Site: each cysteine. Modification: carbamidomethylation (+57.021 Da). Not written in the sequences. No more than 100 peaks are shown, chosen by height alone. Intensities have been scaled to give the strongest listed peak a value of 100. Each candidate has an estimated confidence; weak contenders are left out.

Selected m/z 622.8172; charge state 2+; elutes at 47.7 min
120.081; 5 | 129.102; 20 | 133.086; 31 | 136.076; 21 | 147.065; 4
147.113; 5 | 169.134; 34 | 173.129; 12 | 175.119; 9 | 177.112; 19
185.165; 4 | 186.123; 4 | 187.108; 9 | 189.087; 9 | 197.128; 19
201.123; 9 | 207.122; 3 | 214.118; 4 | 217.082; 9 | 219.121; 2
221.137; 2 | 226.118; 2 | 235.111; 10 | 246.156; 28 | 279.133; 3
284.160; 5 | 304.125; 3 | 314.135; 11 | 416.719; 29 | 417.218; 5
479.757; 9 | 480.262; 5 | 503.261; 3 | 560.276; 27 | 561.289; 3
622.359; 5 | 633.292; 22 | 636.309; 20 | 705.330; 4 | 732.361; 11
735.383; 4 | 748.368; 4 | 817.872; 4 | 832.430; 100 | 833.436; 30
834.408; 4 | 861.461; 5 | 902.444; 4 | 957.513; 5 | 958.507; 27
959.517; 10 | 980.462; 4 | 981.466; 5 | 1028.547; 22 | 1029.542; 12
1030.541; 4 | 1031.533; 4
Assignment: SEPVPVGAFDAR (confident, 99%)
Formula: C55H85N15O18
Theoretical neutral mass: 1243.6197 Da
Mass error: +0.1 ppm
Bonds covered: 7 of 11
Order not shown by the fragments: S1-E2, G7-D10
Annotated peaks:
832.430,y8
169.134,internal PV-CO
833.436,y8 iso1
416.719,y8²⁺
246.156,y2
1028.547,y10
636.309,y6
197.128,internal PV
1029.542,y10 iso1
314.135,b3
189.087,a2
217.082,b2
175.119,y1
120.081,F immonium
417.218,y8²⁺ iso1
981.466,b10-H2O
735.383,y7
1030.541,y10 iso2

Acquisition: Digest: trypsin. MS instrument: Q Exactive | fragmentation: HCD.